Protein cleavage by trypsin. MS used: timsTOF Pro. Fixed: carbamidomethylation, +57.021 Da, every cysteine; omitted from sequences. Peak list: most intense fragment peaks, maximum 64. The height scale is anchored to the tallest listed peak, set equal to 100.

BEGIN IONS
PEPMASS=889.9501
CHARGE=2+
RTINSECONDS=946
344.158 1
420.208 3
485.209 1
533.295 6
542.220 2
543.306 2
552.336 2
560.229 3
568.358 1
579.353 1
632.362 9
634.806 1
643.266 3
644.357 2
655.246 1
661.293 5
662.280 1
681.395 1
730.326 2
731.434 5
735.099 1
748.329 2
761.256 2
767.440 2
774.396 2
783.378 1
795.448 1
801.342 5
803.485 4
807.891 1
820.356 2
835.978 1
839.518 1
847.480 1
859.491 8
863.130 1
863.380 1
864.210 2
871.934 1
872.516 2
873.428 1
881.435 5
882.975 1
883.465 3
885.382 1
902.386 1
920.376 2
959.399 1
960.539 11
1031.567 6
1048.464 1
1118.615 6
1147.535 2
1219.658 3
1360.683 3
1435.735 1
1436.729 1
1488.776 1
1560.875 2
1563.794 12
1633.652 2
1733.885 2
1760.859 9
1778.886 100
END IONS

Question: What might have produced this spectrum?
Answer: SQQSETSATGAVVIESGK
Chance of being right: 99%
Next best: n/a

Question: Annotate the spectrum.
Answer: 1778.886 [precursor]; 1563.794 [y16]; 960.539 [y10]; 632.362 [y6]; 859.491 [y9]; 1118.615 [y12]; 1031.567 [y11]; 533.295 [y5]; 881.435 [precursor-NH3++]; 731.434 [y7]; 801.342 [b8-H2O]; 643.266 [b6-H2O]; 420.208 [y4]; 1219.658 [y13]; 560.229 [b5]; 542.220 [b5-H2O]; 1147.535 [b12]; 902.386 [b9-H2O]; 1048.464 [b11]; 1436.729 [y15 M+1]; 1435.735 [y15]; 344.158 [b3]